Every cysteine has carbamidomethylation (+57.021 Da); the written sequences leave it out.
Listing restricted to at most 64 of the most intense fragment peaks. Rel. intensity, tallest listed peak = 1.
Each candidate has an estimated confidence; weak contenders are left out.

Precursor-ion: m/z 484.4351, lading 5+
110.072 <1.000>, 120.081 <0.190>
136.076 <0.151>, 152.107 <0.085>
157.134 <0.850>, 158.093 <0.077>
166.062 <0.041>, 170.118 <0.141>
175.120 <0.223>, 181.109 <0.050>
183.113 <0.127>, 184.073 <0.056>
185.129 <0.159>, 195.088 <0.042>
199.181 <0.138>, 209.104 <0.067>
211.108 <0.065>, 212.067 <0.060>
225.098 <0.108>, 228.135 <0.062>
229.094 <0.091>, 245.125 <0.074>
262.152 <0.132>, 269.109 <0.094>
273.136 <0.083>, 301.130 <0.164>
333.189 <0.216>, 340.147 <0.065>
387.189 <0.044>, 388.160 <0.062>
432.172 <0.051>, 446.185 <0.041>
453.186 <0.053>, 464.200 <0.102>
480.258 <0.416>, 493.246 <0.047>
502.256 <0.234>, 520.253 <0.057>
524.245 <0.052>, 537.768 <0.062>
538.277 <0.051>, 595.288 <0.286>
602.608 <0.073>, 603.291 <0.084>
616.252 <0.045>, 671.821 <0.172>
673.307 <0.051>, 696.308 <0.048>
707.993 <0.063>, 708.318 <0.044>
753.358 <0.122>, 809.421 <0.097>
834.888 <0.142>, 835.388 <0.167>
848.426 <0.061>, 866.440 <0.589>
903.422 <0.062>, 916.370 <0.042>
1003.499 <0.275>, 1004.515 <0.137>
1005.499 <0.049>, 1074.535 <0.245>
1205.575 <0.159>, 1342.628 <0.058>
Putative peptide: ALLNNSHYYHMAHGK[hydroxyisobutyryl]DFASR (prob. 90%)
Formula: C107H156N32O31S
Mass error: +2.3 ppm
Cleavages seen: 15 of 19
Measured neutral mass: 2417.139 Da
Residues the ladder does not order: A1-L2, L3-S6
Annotated peaks: 110.072 [immonium H]; 120.081 [immonium F]; 136.076 [immonium Y]; 157.134 [a2]; 158.093 [y1-NH3]; 175.120 [y1]; 181.109 [internal AH-CO]; 185.129 [b2]; 195.088 [internal HG]; 209.104 [internal AH]; 225.098 [internal SH]; 228.135 [internal LN]; 229.094 [internal NN]; 245.125 [y2-NH3]; 262.152 [y2]; 269.109 [internal HM]; 273.136 [internal HY-CO]; 301.130 [internal HY]; 333.189 [y3]; 340.147 [internal HMA]; 387.189 [internal GK[hydroxyisobutyryl]D]; 388.160 [internal SHY]; 432.172 [internal YHM]; 453.186 [internal NNSH]; 480.258 [y4]; 493.246 [y8-H2O(2+)]; 502.256 [y8(2+)]; 524.245 [internal HGK[hydroxyisobutyryl]D]; 537.768 [y9(2+)]; 595.288 [y5]; 602.608 [y14(3+)]; 603.291 [y10(2+)]; 671.821 [y11(2+)]; 753.358 [y12(2+)]; 809.421 [y6]; 834.888 [y13(2+)]; 835.388 [y13(2+) isotope]; 848.426 [y7-H2O]; 866.440 [y7]; 903.422 [y14(2+)]; 1003.499 [y8]; 1074.535 [y9]; 1205.575 [y10]; 1342.628 [y11]

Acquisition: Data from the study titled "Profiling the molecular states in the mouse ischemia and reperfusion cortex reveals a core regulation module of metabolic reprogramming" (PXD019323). organism=Mus musculus. Enzymatic digestion was performed using trypsin. Mass spectrometer Q Exactive Plus, fragmentation HCD.